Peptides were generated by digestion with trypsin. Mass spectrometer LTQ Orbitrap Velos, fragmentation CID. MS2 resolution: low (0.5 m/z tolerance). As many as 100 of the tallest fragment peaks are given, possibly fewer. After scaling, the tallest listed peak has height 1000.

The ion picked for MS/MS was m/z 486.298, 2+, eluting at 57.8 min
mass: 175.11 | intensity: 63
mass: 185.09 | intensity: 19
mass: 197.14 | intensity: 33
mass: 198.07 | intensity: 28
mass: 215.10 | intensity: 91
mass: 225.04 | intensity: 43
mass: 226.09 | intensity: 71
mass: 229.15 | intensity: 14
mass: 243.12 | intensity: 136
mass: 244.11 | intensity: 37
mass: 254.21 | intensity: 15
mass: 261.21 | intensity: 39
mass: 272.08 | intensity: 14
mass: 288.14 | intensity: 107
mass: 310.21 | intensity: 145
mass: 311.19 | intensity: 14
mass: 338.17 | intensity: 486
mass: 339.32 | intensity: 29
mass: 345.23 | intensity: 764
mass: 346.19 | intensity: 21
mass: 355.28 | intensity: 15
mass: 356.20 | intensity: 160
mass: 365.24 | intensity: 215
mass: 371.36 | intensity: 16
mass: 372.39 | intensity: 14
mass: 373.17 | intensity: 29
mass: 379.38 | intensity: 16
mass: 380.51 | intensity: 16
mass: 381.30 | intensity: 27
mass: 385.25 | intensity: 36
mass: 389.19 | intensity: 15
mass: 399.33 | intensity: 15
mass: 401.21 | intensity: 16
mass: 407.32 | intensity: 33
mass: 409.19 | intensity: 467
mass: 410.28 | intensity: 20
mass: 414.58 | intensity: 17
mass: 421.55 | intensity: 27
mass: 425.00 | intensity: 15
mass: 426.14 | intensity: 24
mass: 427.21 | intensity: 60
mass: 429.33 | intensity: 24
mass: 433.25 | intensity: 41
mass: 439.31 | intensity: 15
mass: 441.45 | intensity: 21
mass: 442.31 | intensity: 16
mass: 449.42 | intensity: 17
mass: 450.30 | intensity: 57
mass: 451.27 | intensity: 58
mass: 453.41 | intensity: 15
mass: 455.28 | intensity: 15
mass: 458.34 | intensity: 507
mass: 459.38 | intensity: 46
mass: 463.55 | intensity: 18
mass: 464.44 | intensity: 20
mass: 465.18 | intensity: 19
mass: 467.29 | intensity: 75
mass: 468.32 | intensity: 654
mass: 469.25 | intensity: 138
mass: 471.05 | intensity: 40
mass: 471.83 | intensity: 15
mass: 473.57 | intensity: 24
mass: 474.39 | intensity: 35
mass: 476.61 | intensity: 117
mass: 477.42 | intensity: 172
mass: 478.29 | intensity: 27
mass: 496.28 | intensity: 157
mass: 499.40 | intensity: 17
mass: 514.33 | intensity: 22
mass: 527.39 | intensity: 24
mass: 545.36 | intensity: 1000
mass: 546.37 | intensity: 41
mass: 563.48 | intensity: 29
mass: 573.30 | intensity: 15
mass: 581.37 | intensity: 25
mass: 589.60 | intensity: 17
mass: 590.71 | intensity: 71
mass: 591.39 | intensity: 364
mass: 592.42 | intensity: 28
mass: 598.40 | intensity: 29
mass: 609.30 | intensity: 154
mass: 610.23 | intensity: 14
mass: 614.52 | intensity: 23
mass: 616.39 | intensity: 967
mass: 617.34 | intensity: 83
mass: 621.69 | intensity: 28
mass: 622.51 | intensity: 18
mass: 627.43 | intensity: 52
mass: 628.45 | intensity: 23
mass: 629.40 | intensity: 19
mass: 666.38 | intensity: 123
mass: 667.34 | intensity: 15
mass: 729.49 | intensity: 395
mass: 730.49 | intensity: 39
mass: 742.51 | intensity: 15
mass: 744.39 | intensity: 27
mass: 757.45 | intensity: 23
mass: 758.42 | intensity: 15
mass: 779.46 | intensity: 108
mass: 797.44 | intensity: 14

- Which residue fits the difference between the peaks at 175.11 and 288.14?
  Gap of 113.03 observed, consistent with residue mass 113.08 for leucine or isoleucine (L/I).

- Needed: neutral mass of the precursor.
  970.581 Da, found by subtracting 1.00728 from the m/z and multiplying the difference by 2.

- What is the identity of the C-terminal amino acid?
  Arginine (R)

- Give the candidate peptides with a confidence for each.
  ELIASLGLR
How sure: confident

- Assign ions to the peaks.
  y(1) 175.11 | a(2) 215.10 | b(2)-H2O 225.04 | b(2) 243.12 | y(2) 288.14 | b(3)-H2O 338.17 | y(3) 345.23 | b(3) 356.20 | y(7)++ 365.24 | b(4)-H2O 409.19 | b(4)-H2O 13C 410.28 | b(4) 427.21 | y(4) 458.34 | y(4) 13C 459.38 | p-H2O++ 477.42 | b(5)-H2O 496.28 | b(5) 514.33 | y(5)-H2O 527.39 | y(5) 545.36 | y(5) 13C 546.37 | y(6)-H2O 598.40 | b(6)-H2O 609.30 | b(6)-H2O 13C 610.23 | y(6) 616.39 | y(6) 13C 617.34 | b(6) 627.43 | b(6) 13C 628.45 | b(7)-H2O 666.38 | b(7)-H2O 13C 667.34 | y(7) 729.49 | y(7) 13C 730.49 | b(8)-H2O 779.46

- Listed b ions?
  b2, b3, b4, b5 and b6.

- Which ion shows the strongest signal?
  The peak at m/z 545.36 comes from y(5), that is, the last 5 residues (SLGLR), charge 1+.